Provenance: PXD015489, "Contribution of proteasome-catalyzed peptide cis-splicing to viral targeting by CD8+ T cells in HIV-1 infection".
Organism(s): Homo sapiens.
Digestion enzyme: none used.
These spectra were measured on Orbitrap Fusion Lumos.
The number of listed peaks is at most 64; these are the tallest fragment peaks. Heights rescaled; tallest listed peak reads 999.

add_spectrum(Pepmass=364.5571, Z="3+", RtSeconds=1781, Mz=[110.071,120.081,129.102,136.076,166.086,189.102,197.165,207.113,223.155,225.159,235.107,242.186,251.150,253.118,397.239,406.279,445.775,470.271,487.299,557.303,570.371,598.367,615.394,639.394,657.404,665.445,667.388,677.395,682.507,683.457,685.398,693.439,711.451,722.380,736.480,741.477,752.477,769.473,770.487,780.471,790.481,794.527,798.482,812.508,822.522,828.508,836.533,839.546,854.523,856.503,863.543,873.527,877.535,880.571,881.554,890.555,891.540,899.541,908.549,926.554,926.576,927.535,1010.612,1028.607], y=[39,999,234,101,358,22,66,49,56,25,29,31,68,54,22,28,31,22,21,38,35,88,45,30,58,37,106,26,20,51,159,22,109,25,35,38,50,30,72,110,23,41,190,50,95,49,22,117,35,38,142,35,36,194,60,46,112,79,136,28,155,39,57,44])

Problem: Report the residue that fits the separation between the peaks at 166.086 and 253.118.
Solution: Observed 87.032, residue mass 87.032, matched to serine (S).

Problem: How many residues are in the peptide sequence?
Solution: 9 residues in total.

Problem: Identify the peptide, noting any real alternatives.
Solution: KLKIRAESF [0.99]

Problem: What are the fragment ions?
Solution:
ion	m/z
imm(F)	120.081
y(1)	166.086
b(2)-17	225.159
y(2)-18	235.107
b(2)	242.186
y(2)	253.118
int IRAE	470.271
y(6)	722.380
b(7)-17	822.522
b(7)	839.546
b(8)	926.576

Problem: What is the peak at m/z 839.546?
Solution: The peak at m/z 839.546 belongs to b(7), i.e. the first 7 residues (KLKIRAE), charge 1+.